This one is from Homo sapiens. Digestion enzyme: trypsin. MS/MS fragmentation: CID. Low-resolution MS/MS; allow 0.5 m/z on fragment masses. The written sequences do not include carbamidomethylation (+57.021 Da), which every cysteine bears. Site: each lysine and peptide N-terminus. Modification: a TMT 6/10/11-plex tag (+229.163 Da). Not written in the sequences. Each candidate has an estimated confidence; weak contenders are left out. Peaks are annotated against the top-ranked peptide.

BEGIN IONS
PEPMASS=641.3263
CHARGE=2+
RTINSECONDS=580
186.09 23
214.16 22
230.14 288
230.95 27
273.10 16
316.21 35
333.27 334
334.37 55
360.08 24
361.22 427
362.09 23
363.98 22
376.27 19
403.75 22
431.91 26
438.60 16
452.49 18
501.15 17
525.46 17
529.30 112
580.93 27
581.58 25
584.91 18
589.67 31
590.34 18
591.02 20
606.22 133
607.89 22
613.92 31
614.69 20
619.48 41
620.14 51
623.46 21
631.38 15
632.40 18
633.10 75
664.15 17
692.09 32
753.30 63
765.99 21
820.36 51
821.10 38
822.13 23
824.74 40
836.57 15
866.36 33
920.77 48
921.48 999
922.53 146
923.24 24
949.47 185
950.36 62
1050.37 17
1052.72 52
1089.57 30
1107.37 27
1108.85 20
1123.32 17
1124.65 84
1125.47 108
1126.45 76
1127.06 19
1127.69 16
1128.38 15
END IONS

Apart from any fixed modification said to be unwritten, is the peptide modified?
No reportable modification.

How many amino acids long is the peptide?
Residues: 9.

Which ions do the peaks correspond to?
921.48 y8; 361.22 b1; 333.27 y3 or a1; 949.47 b6; 922.53 y8 iso1; 529.30 b3; 753.30 y6; 950.36 b6 iso1; 820.36 b5; 316.21 y3-NH3; 1089.57 b8-H2O; 1107.37 b8; 362.09 b1 iso1; 214.16 y2-H2O

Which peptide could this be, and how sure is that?
MPAYQETGR [confident, 99%]

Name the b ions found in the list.
b1, b3, b5, b6 and b8.

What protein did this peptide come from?
Partitioning defective 3 homolog B (PARD3B, Q8TEW8), residues 1169 to 1177.

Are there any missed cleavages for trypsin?
Missed cleavages: none.